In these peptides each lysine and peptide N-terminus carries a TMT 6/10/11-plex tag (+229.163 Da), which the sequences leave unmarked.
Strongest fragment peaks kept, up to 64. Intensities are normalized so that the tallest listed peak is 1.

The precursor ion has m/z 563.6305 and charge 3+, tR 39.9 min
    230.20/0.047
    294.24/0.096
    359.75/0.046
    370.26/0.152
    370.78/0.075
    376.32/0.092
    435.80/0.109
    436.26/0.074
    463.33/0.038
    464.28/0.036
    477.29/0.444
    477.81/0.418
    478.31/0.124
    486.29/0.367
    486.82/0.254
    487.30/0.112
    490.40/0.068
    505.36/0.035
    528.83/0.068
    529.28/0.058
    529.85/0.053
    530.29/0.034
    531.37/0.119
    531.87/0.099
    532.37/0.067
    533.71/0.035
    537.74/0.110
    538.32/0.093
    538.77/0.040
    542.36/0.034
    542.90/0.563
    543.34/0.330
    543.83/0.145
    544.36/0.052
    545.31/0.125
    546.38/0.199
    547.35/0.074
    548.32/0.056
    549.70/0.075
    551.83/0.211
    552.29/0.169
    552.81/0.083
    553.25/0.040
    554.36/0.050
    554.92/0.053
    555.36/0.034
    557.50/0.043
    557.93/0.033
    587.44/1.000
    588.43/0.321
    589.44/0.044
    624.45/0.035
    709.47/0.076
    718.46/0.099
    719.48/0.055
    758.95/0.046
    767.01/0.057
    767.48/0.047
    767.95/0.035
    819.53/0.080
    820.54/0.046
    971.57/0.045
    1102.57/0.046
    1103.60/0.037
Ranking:
1) SVAHN(+0.98)MTMPNK: 98%
Modifications: deamidation on N5
Molecular formula: C66[13C]8H123N17[15N]2O21S2
Calculated monoisotopic mass: 1687.8791 Da
Precursor mass error: -5.6 ppm
Share of listed intensity explained: 50%
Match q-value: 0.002
Neutral mass: 1687.870 Da
Stretches of unproven order: S1-H4
Fragment assignments:
- 294.24: y3^2
- 359.75: y4^2
- 370.26: b5^2
- 376.32: y1
- 435.80: b6^2
- 477.29: b7-H2O^2
- 486.29: b7^2
- 490.40: y2
- 542.90: b8-H2O^2
- 551.83: b8^2
- 587.44: y3
- 588.43: y3 iso1
- 624.45: b4
- 718.46: y4
- 719.48: y4 iso1
- 819.53: y5
- 820.54: y5 iso1
- 971.57: b7
- 1102.57: b8
- 1103.60: b8 iso1

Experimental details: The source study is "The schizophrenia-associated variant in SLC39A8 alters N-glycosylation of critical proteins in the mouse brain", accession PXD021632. Sample origin: Mus musculus. Cortex lysed in SDS, S-trap tryptic digestion, N-glycopeptide enrichment by HILIC and multi-lectin (ConA, WGA, RCA120), PNGase F deglycosylation, TMT 10-plex labelling, high-pH fractionation into 15 fractions, Orbitrap Fusion Lumos LC-MS/MS. Protease for the digest: trypsin. For these measurements the instrument was Orbitrap Fusion Lumos and fragmentation was done by CID. Fragment tolerance: 0.5 m/z.